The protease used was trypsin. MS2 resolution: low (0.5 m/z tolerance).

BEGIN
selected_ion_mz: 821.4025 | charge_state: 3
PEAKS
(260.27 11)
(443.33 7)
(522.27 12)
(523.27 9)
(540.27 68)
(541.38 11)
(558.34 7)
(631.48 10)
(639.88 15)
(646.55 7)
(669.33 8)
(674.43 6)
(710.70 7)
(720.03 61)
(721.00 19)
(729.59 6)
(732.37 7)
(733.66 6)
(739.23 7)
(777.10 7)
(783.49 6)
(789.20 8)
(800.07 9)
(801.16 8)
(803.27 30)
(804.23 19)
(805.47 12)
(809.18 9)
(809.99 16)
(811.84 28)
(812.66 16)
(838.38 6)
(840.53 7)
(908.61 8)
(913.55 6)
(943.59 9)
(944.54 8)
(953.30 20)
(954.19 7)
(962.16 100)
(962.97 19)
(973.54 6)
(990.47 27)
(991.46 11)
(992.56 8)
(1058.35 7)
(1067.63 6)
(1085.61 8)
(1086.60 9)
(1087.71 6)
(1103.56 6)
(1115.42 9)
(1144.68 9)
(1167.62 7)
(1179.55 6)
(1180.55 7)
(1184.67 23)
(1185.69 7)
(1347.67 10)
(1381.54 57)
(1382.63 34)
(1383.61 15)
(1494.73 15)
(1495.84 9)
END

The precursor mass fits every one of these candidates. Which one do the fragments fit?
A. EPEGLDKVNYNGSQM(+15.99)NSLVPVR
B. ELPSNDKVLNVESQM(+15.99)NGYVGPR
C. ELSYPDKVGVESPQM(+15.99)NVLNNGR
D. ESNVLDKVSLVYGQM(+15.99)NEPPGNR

Option: D; peptide: ESNVLDKVSLVYGQM(+15.99)NEPPGNR. b and y ions matched: 1 for A, 5 for B, 1 for C and 17 for D.

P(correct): 0.99
Assignments: y5-H2O at 522.27 | y5 at 540.27 | y5 isotope at 541.38 | y10 2+ at 558.34 | y11 2+ at 639.88 | y6 at 669.33 | b12 2+ at 674.43 | y7 at 783.49 | y14 2+ at 789.20 | b15 2+ at 840.53 | b17 2+ at 962.16 | y9 at 1058.35 | b10-H2O at 1067.63 | b10 at 1085.61 | y10 at 1115.42 | b21 2+ at 1144.68 | b11 at 1184.67 | b11 isotope at 1185.69 | b12 at 1347.67